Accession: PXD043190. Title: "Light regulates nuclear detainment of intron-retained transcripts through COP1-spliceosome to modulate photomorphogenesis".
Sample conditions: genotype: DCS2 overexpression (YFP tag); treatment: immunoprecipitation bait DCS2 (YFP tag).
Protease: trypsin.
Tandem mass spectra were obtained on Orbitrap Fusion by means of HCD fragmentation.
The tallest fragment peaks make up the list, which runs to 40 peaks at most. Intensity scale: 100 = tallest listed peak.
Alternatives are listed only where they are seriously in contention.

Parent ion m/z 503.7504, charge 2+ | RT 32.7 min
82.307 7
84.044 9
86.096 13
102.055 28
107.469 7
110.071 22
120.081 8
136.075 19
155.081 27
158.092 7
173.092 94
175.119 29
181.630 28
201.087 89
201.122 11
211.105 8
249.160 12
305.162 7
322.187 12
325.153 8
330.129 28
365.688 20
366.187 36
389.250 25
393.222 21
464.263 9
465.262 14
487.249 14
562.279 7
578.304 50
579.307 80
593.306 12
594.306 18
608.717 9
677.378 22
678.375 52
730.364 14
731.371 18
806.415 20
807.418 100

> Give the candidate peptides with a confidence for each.
AEEVNAAFR
Chance of being right: 99%

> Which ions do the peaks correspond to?
84.044 (immonium E-H2O) | 102.055 (immonium E) | 120.081 (immonium F) | 158.092 (y1-NH3) | 173.092 (a2) | 175.119 (y1) | 201.087 (b2) | 305.162 (y2-NH3) | 322.187 (y2) | 330.129 (b3) | 393.222 (y3) | 464.263 (y4) | 578.304 (y5) | 677.378 (y6) | 806.415 (y7)

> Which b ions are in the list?
b2 and b3.

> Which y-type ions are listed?
y1, y2, y3, y4, y5, y6 and y7.